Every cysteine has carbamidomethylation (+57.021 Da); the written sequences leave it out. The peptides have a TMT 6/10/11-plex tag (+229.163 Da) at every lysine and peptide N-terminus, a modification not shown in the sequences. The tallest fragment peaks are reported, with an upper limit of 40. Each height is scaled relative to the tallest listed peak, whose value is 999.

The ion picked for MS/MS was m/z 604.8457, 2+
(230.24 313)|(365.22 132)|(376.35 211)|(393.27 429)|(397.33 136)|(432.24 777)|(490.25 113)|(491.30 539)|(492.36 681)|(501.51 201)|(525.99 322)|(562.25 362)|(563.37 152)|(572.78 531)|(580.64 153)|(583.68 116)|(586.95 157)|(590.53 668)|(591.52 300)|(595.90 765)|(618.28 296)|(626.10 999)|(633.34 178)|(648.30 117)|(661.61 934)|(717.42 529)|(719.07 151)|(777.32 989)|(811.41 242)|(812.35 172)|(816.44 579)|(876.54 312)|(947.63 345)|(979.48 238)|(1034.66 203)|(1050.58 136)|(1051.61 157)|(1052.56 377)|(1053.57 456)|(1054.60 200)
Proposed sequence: YVVGEVASR - 99%
Mods: only the fixed ones | Intensity explained: 42% | Bond coverage: 8 of 8 | From protein: 40S ribosomal protein S23 (PAPYR_5331, A0ABQ8UK59) | Organism: Paratrimastix pyriformis | Observed mass: 1207.677 Da | Residues whose order the peaks leave open: none
Peak annotations: a1 = 365.22 | b1 = 393.27 | y4 = 432.24 | b2 = 492.36 | parent-18^2 = 595.90 | y6 = 618.28 | b4 = 648.30 | y7 = 717.42 | b5 = 777.32 | y8 = 816.44 | b6 = 876.54 | b7 = 947.63 | b8 = 1034.66

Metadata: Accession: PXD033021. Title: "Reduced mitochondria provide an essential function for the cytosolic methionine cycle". Material from Paratrimastix pyriformis was analysed. The study maps the subcellular proteome of the free-living anaerobic flagellate Paratrimastix pyriformis, which has reduced mitochondria, using LOPIT. Differential centrifugation fractions were TMT-labelled, pooled into one multiplex and split into high-pH reversed-phase fractions, to assign proteins to organelles including those of one-carbon folate metabolism. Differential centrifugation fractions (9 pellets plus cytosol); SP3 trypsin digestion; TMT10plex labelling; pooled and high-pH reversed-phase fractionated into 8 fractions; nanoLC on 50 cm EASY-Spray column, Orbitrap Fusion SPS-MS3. Recorded for this sample: material: cells; tmt channels: differential centrifugation subcellular fractions (LOPIT). Digestion protease: trypsin. Fragmentation by CID; spectra measured on Orbitrap Fusion. Fragment masses are of low resolution, good to about 0.5 m/z.